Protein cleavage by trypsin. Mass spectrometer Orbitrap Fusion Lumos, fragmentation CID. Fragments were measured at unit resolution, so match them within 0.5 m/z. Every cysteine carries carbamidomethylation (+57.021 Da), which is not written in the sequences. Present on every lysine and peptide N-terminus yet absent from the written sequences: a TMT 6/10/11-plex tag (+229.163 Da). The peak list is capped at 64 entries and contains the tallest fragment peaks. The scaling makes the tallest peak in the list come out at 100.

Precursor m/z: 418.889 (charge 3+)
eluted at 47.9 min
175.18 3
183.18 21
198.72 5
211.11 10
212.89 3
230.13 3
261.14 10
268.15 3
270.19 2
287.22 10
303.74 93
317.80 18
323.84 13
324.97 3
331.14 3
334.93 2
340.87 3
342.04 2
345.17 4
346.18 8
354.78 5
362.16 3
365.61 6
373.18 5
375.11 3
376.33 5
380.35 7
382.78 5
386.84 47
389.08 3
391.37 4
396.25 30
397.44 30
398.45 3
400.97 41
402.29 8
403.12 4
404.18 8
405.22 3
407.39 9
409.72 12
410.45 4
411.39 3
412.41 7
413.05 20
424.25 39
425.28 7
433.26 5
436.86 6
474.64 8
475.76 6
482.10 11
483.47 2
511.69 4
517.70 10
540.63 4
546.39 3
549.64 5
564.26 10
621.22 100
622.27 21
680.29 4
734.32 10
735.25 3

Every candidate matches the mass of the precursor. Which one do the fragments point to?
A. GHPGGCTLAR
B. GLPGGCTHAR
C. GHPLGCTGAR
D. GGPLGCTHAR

C (GHPLGCTGAR). b and y ions matched to peaks: 9 for A, 4 for B, 12 for C and 5 for D.

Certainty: 99%
Fragment annotation: 621.22 = y6, 424.25 = b2, 396.25 = a2, 622.27 = y6 isotope, 413.05 = precursor-H2O³⁺, 323.84 = y9³⁺, 287.22 = b1, 734.32 = y7, 564.26 = y5, 261.14 = b3²⁺, 407.39 = y8-H2O²⁺, 404.18 = y4, 346.18 = b5²⁺, 425.28 = b2 isotope, 175.18 = y1, 735.25 = y7 isotope, 405.22 = y4 isotope